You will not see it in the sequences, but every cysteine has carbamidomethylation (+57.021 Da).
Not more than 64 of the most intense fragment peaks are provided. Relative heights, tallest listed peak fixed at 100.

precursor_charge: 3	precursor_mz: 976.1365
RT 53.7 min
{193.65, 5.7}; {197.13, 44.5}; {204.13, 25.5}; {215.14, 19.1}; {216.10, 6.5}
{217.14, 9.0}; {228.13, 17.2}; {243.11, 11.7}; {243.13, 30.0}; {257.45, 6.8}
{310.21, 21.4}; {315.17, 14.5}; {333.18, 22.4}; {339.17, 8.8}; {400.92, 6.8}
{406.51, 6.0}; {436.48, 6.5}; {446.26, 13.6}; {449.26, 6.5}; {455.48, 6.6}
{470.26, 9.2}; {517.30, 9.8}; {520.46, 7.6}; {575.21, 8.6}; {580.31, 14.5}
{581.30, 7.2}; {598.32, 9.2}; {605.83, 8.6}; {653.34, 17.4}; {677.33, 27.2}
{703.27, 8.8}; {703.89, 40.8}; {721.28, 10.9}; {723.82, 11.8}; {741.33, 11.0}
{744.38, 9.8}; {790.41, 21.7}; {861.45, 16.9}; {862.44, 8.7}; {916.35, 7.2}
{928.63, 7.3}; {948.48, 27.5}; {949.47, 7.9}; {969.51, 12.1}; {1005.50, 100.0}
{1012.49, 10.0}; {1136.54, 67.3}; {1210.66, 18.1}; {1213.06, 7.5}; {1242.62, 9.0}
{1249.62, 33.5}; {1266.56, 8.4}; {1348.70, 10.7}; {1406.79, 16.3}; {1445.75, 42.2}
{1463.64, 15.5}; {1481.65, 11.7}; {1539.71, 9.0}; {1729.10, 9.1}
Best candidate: ELLNQYGFDGENTPVIMGSALCALEGK - 0.99
Mods: only the fixed ones; Chemical formula: C127H200N32O43S2; Calculated monoisotopic mass: 2925.3888 Da; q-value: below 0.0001; Source protein: Elongation factor Tu (CTHT_0065730, G0SGB5); Observed mass: 2925.388 Da; Residues whose order the peaks leave open: E1-L2, L3-N4, Y6-E11, N12-T13, G26-K27
Interpreted peaks: internal PV (197.13) | y2 (204.13) | a2 (215.14) | internal NT (216.10) | internal LN (228.13) | internal NQ (243.11) | b2 (243.13) | internal PVI (310.21) | y3-H2O (315.17) | y3 (333.18) | y6 2+ (339.17) | y4 (446.26) | b4 (470.26) | y5 (517.30) | b5-H2O (580.31) | b5-NH3 (581.30) | b5 (598.32) | y6 (677.33) | y7 (790.41) | y8 (861.45) | y9 (948.48) | y10 (1005.50) | y11 (1136.54) | y12 (1249.62) | b11 (1266.56) | y13 (1348.70) | y14 (1445.75) | b13-H2O (1463.64) | b13 (1481.65)

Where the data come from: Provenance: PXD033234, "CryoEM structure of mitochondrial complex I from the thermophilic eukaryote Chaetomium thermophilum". The sample under study is from Thermochaetoides thermophila. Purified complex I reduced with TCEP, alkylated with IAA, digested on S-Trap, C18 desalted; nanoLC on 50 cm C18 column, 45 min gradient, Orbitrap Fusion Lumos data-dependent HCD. Conditions of this sample: material: purified mitochondrial complex I. Proteolysis: trypsin. These are HCD spectra acquired on Orbitrap Fusion Lumos.